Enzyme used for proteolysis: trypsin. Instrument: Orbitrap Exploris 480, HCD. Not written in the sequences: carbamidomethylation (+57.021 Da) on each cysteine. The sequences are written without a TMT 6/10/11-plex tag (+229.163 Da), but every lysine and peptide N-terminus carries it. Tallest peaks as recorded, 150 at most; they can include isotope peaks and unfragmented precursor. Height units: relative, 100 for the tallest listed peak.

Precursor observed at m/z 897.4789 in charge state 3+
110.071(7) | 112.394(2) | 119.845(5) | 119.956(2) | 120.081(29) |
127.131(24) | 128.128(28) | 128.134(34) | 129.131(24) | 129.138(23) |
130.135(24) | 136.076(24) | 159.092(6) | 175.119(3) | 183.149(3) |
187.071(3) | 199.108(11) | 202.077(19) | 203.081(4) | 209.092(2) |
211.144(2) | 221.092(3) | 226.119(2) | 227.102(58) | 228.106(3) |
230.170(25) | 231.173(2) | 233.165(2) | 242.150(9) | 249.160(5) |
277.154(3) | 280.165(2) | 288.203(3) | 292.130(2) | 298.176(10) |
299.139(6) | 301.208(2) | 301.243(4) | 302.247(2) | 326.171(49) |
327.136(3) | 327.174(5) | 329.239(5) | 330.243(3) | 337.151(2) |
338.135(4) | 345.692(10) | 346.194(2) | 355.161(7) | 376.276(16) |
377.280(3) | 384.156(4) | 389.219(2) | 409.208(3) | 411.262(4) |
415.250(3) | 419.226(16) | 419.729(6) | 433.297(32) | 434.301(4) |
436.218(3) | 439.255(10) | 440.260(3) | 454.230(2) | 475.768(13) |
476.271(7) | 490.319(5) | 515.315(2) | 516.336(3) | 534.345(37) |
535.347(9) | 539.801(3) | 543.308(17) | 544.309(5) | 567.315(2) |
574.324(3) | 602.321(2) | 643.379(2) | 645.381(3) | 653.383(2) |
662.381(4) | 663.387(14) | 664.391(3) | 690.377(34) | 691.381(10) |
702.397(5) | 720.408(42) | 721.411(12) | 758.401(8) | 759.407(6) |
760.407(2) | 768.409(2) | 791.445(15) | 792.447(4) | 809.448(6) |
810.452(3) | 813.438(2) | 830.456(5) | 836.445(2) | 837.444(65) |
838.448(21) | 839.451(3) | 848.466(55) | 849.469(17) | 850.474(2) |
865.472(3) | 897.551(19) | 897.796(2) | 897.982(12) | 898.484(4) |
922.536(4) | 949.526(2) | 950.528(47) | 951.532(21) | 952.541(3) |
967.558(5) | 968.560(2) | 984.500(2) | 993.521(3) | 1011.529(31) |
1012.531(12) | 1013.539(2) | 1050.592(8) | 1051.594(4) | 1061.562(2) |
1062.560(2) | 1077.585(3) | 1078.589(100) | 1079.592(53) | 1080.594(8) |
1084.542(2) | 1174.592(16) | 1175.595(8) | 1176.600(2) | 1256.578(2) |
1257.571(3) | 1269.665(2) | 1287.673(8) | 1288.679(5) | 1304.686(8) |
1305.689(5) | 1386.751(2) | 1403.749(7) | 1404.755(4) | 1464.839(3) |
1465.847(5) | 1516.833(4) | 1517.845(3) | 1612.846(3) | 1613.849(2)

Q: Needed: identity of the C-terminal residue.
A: It is lysine (K).

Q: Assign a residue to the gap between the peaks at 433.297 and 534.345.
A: Here the gap is 101.048, a match for threonine (T) with its residue mass of 101.048.

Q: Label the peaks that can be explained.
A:
  376.276 y1
  433.297 y2
  534.345 y3
  663.387 y4
  720.408 y5
  791.445 y6
  848.466 y7
  1011.529 y8
  1174.592 y9
  1287.673 y10
  1386.751 y11
  758.401 y12^2
  1612.846 y13
  301.208 b1
  415.250 b2
  543.308 b3
  690.377 b4
  837.444 b5
  950.528 b6
  1078.589 b7
  1304.686 b9
  1403.749 b10
  1516.833 b11
  516.336 y3-H2O
  645.381 y4-H2O
  702.397 y5-H2O
  830.456 y7-H2O
  993.521 y8-H2O
  1269.665 y10-H2O
  1061.562 b7-NH3
  515.315 a3
  662.381 a4
  809.448 a5
  922.536 a6
  1050.592 a7
  187.071 int GE
  199.108 int PE-CO
  209.092 int PE-H2O
  221.092 int YG
  226.119 int QP
  227.102 int PE
  242.150 int IQ
  249.160 int LY-CO
  277.154 int LY
  292.130 int YGA
  299.139 int YY-CO
  326.171 int PEV
  327.136 int YY
  337.151 int QPE-H2O
  355.161 int QPE
  384.156 int YYG
  389.219 int FIQ
  439.255 int PEVL
  454.230 int QPEV
  602.321 int PEVLY
  120.081 F immonium
  136.076 Y immonium
  230.170 intact tag
  127.131 tag reporter
  128.128 tag reporter
  128.134 tag reporter
  129.131 tag reporter
  129.138 tag reporter
  130.135 tag reporter
  228.106 int PE 13C
  231.173 intact tag 13C
  327.174 int PEV 13C
  377.280 y1 13C
  434.301 y2 13C
  440.260 int PEVL 13C
  535.347 y3 13C
  544.309 b3 13C
  664.391 y4 13C
  691.381 b4 13C
  721.411 y5 13C
  792.447 y6 13C
  810.452 a5 13C
  838.448 b5 13C
  839.451 b5 13C2
  849.469 y7 13C
  850.474 y7 13C2
  951.532 b6 13C
  952.541 b6 13C2
  1012.531 y8 13C
  1013.539 y8 13C2
  1051.594 a7 13C
  1062.560 b7-NH3 13C
  1079.592 b7 13C
  1080.594 b7 13C2
  1175.595 y9 13C
  1176.600 y9 13C2
  1288.679 y10 13C
  1305.689 b9 13C
  1404.755 b10 13C
  1517.845 b11 13C
  1613.849 y13 13C

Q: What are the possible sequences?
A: ANQFFIQPEVLYYGAGETGK
How sure: high, 99%

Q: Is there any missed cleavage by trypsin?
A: Missed cleavages: none.

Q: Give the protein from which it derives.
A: PorT family protein (EU348_04925, A0A411DJL2, Chryseobacterium indologenes), residues 64 to 83.